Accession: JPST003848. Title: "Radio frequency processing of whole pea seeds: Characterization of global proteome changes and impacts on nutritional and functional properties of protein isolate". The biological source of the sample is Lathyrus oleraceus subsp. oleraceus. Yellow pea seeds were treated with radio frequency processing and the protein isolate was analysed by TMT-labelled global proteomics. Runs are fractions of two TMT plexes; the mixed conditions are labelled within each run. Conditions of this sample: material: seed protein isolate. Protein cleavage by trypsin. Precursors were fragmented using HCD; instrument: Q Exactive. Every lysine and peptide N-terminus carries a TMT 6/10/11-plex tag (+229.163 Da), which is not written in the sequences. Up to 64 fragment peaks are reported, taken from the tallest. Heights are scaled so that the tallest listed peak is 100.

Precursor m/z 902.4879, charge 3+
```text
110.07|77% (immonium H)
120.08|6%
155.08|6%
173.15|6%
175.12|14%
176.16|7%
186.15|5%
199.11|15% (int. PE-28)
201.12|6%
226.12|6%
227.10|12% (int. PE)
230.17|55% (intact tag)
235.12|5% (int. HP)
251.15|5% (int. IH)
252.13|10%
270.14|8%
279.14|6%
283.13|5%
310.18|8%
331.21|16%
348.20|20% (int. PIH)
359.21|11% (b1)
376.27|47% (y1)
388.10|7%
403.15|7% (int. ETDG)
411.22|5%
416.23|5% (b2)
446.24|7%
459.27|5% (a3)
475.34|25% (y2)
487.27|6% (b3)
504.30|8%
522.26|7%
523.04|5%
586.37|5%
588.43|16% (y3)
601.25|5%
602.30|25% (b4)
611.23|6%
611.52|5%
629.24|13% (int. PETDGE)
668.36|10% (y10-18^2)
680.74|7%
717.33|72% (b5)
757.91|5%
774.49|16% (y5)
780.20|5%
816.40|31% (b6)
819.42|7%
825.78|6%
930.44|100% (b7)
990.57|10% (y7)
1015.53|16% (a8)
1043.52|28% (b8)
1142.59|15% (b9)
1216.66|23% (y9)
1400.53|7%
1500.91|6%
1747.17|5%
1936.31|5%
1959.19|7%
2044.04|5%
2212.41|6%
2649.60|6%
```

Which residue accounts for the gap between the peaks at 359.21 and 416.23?
Subtraction gives 57.02, which matches the residue mass of glycine (G) (57.02).

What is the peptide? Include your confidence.
* EGADDVNIVPIHPETDGEIVK (high)

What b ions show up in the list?
b1, b2, b3, b4, b5, b6, b7, b8 and b9.